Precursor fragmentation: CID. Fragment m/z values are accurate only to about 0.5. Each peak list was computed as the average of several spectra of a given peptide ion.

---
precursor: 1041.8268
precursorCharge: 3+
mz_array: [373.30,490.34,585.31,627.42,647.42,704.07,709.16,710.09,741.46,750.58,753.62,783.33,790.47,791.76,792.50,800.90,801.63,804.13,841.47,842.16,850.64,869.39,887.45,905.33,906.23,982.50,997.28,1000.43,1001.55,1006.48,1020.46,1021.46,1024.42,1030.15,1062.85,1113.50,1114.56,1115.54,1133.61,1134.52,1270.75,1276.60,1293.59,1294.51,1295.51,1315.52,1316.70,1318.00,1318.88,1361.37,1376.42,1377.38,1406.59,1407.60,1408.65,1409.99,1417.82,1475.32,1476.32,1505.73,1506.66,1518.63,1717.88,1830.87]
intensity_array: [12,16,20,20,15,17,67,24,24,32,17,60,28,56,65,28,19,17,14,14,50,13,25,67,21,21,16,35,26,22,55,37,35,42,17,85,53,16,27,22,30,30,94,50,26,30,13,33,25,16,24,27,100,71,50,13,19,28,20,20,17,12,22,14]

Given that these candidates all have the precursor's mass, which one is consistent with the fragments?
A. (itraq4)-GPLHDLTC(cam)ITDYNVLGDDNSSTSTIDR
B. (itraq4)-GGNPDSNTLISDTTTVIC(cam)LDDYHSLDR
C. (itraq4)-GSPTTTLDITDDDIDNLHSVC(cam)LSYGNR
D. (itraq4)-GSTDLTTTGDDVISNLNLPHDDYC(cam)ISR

B, (itraq4)-GGNPDSNTLISDTTTVIC(cam)LDDYHSLDR. Totals of matched b and y ions: 4 for A, 27 for B, 10 for C and 3 for D.

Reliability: 99%
Peak annotations: 490.34 [y4]; 585.31 [b5]; 627.42 [y5]; 647.42 [y10++]; 704.07 [y11++]; 709.16 [b13++]; 750.58 [b14-H2O++]; 790.47 [y6]; 800.90 [b15-H2O++]; 804.13 [y13++]; 850.64 [b16-H2O++]; 869.39 [b8-H2O]; 887.45 [b8 or y7-H2O]; 905.33 [y7]; 906.23 [y7 isotope]; 982.50 [b9-H2O]; 1000.43 [b9]; 1001.55 [b9 isotope]; 1020.46 [y8]; 1021.46 [y8 isotope]; 1062.85 [y18++]; 1113.50 [b10]; 1114.56 [b10 isotope]; 1133.61 [y9]; 1134.52 [y9 isotope]; 1293.59 [y10]; 1294.51 [y10 isotope]; 1315.52 [b12]; 1316.70 [b12 isotope]; 1318.00 [b23++]; 1361.37 [b24++]; 1376.42 [y24++]; 1406.59 [y11]; 1407.60 [y11 isotope]; 1417.82 [b25++]; 1475.32 [b26++]; 1505.73 [y12]; 1506.66 [y12 isotope]; 1717.88 [b16]; 1830.87 [b17]